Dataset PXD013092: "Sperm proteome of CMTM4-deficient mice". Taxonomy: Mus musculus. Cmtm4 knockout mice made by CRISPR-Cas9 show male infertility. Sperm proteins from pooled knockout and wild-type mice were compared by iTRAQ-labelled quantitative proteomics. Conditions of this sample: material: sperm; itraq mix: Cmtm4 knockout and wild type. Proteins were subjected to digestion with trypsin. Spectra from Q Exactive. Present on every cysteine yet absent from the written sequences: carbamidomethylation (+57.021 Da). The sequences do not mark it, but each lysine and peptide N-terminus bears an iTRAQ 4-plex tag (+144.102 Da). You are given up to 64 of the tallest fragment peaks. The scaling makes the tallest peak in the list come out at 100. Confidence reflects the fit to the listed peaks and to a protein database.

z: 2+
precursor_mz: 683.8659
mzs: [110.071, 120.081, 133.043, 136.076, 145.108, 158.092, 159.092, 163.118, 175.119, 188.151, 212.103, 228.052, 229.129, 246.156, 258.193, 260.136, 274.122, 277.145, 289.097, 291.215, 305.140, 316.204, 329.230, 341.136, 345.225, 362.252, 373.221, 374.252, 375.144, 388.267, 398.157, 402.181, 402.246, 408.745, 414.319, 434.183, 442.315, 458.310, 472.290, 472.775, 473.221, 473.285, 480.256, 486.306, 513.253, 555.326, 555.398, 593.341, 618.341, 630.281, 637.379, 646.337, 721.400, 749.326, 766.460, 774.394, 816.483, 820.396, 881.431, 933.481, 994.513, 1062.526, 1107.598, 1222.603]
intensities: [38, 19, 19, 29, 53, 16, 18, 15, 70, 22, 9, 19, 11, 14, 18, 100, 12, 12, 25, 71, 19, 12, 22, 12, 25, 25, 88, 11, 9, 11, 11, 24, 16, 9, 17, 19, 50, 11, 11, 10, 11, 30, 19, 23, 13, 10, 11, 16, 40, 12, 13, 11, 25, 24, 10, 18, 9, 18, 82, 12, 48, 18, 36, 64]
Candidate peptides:
- DIICQIAYAR (99%)
Modifications: only the fixed ones
Formula: C57[13C]3H99N16[15N]O17S
Precursor mass error: -1.8 ppm
Share of listed intensity explained: 52%
Source protein: Large ribosomal subunit protein uL18 (Rpl5, P47962)
Species: Mus musculus
Peak assignments: imm C(cam) (133.043), imm Y (136.076), cleaved tag (145.108), y1-NH3 (158.092), y1 (175.119), y2-NH3 (229.129), y2 (246.156), b1 (260.136), internal IC (274.122), internal CQ (289.097), a2 (345.225), b2 (373.221), internal ICQ (402.181), a3 (458.310), internal CQIA (473.221), y4 (480.256), b3 (486.306), y5 (593.341), a4 (618.341), b4 (646.337), y6 (721.400), b5 (774.394), y7 (881.431), y8 (994.513), y9 (1107.598)